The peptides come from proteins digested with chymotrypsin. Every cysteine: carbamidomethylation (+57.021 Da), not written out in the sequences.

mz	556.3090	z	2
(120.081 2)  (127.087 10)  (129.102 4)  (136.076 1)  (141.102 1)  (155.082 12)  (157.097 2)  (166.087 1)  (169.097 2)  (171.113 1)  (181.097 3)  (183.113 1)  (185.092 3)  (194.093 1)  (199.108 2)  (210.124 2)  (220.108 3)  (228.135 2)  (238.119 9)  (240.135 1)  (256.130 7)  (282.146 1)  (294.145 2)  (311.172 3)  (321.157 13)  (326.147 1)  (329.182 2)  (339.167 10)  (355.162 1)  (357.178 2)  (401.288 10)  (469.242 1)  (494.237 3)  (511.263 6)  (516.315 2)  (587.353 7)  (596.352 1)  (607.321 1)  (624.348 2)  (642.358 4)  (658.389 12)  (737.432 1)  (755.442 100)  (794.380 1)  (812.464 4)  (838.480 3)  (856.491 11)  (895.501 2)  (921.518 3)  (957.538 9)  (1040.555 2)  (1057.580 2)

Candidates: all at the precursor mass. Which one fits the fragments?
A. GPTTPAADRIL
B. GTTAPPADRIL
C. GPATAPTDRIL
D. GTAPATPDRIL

Chosen: A (GPTTPAADRIL). How many b and y ions match? 10 for A, 3 for B, 4 for C and 2 for D.

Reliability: near certain
Assignments: 127.087 [a2], 141.102 [PA-CO internal], 155.082 [b2], 169.097 [PA internal], 171.113 [PT-CO internal], 181.097 [PT-H2O internal], 199.108 [PT internal], 228.135 [a3], 238.119 [b3-H2O], 240.135 [PAA internal], 256.130 [b3], 329.182 [a4], 339.167 [b4-H2O], 355.162 [PAAD internal], 357.178 [b4], 401.288 [y3], 511.263 [PAADR internal], 516.315 [y4], 587.353 [y5], 624.348 [PAADRI internal], 658.389 [y6], 737.432 [y7-H2O], 755.442 [y7], 838.480 [y8-H2O], 856.491 [y8], 957.538 [y9]